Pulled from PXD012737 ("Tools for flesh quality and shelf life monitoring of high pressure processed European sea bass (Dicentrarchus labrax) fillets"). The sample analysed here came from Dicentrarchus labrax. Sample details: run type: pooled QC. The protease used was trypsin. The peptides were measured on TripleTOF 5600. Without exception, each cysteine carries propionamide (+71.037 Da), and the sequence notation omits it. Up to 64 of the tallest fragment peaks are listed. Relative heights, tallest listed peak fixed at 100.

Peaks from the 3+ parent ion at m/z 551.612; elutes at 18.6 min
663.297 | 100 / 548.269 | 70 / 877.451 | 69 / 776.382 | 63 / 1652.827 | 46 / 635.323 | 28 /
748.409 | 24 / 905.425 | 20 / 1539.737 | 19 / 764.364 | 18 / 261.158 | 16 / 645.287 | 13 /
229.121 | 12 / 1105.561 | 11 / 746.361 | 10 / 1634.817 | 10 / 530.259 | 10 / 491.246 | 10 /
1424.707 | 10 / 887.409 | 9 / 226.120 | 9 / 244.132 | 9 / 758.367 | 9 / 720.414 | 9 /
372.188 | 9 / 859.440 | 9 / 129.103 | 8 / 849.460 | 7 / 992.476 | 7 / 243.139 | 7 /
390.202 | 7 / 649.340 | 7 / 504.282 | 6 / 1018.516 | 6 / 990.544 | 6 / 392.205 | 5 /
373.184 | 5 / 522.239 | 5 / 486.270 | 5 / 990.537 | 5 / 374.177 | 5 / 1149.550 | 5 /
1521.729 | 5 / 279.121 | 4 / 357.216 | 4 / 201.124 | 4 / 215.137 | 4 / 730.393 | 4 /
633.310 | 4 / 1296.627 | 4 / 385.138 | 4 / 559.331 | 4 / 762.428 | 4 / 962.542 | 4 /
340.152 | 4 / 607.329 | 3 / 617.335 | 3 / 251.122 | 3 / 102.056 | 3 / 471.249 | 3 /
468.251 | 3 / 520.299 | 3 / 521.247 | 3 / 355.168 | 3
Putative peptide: IDKFMLELDGTENK
Match confidence: confident, 99%
Calculated mass: 1651.8127 Da
Explained intensity: 85%
Cleavages seen: 12 of 13
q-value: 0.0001
Measured neutral mass: 1651.814 Da
Order not fixed by the main ion series: N13-K14
Annotation:
  102.056 imm(E)
  129.103 y1-H2O
  201.124 a2
  229.121 b2
  244.132 y2-NH3
  261.158 y2
  357.216 b3
  372.188 y3-H2O
  374.177 int MLE
  390.202 y3
  392.205 int FML
  471.249 int LELD
  486.270 b4-H2O
  491.246 y4
  504.282 b4
  520.299 int KFML
  521.247 int FMLE
  522.239 int DKFM
  530.259 y5-H2O
  548.269 y5
  607.329 a5
  635.323 b5
  645.287 y6-H2O
  663.297 y6
  720.414 a6
  730.393 b6-H2O
  748.409 b6
  758.367 y7-H2O
  776.382 y7
  849.460 a7
  859.440 b7-H2O
  877.451 b7
  887.409 y8-H2O
  905.425 y8
  962.542 a8
  990.537 b8
  1018.516 y9
  1105.561 b9
  1149.550 y10
  1296.627 y11
  1424.707 y12
  1521.729 y13-H2O
  1539.737 y13
  1652.827 precursor